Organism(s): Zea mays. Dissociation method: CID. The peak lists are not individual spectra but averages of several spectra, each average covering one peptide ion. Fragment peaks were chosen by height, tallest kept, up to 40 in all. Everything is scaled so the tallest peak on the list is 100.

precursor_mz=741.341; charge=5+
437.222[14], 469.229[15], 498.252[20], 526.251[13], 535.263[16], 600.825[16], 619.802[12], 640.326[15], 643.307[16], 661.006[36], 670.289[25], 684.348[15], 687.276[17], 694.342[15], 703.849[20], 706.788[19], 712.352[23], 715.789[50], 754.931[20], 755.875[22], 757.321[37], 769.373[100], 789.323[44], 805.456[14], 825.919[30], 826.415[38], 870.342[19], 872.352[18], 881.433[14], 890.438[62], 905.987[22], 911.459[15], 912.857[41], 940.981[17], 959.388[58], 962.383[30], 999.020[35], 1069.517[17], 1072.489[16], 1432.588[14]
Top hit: WLHSHLHASPLSGNLEVSC[Carbamidomethyl]FGGDELSDSGDHWR [99%]
Modifications: carbamidomethylation on C19
Chemical formula: C161H232N48O52S
Backbone bonds with an ion: 17 of 32
Marked peaks: 437.222 -> b3, 469.229 -> int. PLSGN, 498.252 -> y3, 526.251 -> b9-H2O++, 535.263 -> b9++, 640.326 -> b11++, 643.307 -> b5-H2O, 670.289 -> y5, 687.276 -> y12++, 706.788 -> y13-H2O++, 712.352 -> b13++, 715.789 -> y13++, 757.321 -> y6, 769.373 -> b14++, 789.323 -> y14++, 825.919 -> b15++, 826.415 -> b15++ isotope, 872.352 -> y7, 881.433 -> b16-H2O++, 890.438 -> b16++, 911.459 -> b7, 912.857 -> y16++, 959.388 -> y8, 962.383 -> y17++, 1069.517 -> b9